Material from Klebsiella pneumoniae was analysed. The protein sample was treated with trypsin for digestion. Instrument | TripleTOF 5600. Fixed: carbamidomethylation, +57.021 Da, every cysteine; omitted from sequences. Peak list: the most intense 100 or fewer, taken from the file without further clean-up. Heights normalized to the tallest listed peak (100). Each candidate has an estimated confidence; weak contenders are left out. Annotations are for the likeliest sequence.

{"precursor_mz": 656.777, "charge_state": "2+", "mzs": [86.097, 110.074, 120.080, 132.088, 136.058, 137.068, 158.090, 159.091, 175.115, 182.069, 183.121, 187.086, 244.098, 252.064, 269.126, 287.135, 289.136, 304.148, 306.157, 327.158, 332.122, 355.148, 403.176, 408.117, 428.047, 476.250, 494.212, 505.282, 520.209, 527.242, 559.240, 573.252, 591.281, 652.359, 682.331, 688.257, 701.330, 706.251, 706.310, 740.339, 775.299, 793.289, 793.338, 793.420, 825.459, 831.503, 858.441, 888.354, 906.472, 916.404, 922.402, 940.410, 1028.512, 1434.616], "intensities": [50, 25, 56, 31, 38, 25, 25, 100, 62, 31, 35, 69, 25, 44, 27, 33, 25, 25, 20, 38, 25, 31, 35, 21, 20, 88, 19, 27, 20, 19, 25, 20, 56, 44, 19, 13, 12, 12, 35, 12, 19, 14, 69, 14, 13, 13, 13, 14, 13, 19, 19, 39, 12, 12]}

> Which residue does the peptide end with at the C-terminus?
R, arginine.

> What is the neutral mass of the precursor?
1311.539 Da. Working: subtract the proton mass 1.00728 from the m/z, then multiply by 2.

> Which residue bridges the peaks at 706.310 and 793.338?
The match is serine (S): gap 87.028, residue mass 87.032.

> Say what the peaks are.
immonium F at 120.080; y1-NH3 at 158.090; immonium W at 159.091; y2-NH3 at 287.135; b3-H2O at 355.148; y4 at 476.250; y5 at 591.281; y6 at 706.310; y7 at 793.338; y8-H2O at 922.402; y8 at 940.410

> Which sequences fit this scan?
EGWFSDDTAER
Match probability: 0.99

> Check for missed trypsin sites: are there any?
Zero missed sites.

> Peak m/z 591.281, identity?
Ion: y5. m/z: 591.281. Corresponds to the last 5 residues (DTAER), charge 1+.

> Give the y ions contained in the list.
y4, y5, y6, y7 and y8.